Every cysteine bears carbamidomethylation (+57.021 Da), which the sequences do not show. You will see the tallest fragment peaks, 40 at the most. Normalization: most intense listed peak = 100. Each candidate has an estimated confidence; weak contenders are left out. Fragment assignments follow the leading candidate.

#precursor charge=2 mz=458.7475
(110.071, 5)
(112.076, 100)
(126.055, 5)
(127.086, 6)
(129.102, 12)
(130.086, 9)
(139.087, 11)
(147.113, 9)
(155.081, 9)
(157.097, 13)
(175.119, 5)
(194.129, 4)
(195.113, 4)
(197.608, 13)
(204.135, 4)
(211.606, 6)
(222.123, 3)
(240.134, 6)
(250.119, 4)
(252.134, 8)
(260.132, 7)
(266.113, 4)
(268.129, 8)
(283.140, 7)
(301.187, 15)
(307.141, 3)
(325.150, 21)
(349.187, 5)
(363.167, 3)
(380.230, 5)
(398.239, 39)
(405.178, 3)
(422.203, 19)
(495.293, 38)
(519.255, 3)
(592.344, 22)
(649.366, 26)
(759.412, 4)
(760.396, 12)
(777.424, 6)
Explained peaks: a_1 112.076, GP-CO internal 127.086, y_1-H2O 129.102, y_1-NH3 130.086, y_1 147.113, GP internal 155.081, PP internal 195.113, y_2 204.135, a_2 240.134, b_2-H2O 250.119, GPP internal 252.134, b_2 268.129, QGP internal 283.140, y_3 301.187, b_3-H2O 307.141, b_3 325.150, GPPP internal 349.187, y_4-H2O 380.230, y_4 398.239, b_4-NH3 405.178, b_4 422.203, y_5 495.293, b_5 519.255, y_6 592.344, y_7 649.366, y_8-NH3 760.396, y_8 777.424
Interpretation: (+42.01)-PQGPPPPGK
Posterior probability: 99%
Share of listed intensity explained: 83%; Bonds covered: 8 of 8; Measured neutral mass: 915.480 Da; Residues whose order the peaks leave open: none

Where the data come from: The origin of the sample is Homo sapiens. Proteins were subjected to digestion with trypsin. MS/MS fragmentation: HCD.